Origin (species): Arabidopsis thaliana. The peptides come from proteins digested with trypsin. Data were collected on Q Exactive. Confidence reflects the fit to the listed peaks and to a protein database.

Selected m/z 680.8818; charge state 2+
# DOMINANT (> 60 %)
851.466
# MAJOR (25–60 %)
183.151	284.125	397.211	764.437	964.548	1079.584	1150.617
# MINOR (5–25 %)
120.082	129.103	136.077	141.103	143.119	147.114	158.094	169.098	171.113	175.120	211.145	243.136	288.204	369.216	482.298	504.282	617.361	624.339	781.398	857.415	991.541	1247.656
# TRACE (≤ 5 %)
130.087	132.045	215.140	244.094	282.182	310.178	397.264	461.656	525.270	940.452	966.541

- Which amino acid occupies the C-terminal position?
  R (arginine).

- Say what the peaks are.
    120.082 Imm-F
  141.103 int. PA-CO
  158.094 y1-NH3
  169.098 int. PA
  175.120 y1
  183.151 a2
  211.145 b2
  215.140 int. EL-CO
  243.136 int. EL
  282.182 b3
  284.125 int. PAD
  288.204 y2
  369.216 a4
  397.211 b4
  504.282 y4
  617.361 y5
  624.339 y11 2+
  764.437 y6
  851.466 y7
  964.548 y8
  1079.584 y9
  1150.617 y10
  1247.656 y11

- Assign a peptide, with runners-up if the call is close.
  {"LPADISFLSELR": 0.99}